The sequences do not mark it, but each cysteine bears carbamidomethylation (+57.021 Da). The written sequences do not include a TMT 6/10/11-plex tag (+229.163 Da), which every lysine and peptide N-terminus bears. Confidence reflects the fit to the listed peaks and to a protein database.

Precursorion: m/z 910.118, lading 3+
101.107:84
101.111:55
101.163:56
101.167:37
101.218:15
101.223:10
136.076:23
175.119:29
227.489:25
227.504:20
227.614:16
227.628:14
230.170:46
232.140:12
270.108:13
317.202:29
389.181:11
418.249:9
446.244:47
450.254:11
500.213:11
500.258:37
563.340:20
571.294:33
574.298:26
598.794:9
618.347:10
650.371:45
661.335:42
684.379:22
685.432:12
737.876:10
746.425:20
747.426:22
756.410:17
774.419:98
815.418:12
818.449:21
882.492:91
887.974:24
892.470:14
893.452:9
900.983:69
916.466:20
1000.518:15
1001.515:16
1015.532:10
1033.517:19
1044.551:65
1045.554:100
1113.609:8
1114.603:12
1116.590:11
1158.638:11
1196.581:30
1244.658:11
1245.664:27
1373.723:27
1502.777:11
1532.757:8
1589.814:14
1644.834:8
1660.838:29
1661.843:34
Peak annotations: 136.076 is immonium Y, 175.119 is y1, 230.170 is intact tag, 500.258 is y4, 571.294 is y5, 618.347 is b3, 684.379 is y6, 815.418 is y7, 916.466 is y8, 1015.532 is y9, 1033.517 is b7, 1116.590 is y10, 1196.581 is b8, 1532.757 is y14
Candidates, best first:
1) QLM(+15.99)AESQYPDGFTVTMIAPNNR, probability 99%
Mods: oxidation on M3; Monoisotopic mass: 2727.3199 Da; Protein: ABC transporter substrate-binding protein (DQK91_19555, A0A6P1ZEQ2); Species: Oceanidesulfovibrio marinus; Order not fixed by the main ion series: Q1-M3, A4-Q7, P9-F12, P19-N21
Probably mixed in: SEQSIPELMQTIGR [z=2] - 232.140 is y2, 446.244 is b2, 661.335 is b4, 774.419 is b5, 818.449 is y7, 1000.518 is b7, 1044.551 is y9, 1244.658 is y11

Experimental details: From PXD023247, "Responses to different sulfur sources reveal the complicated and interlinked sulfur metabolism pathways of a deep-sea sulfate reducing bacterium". The sample comes from Oceanidesulfovibrio marinus. Digestion enzyme: trypsin. How were the spectra acquired? On Q Exactive Plus, using HCD.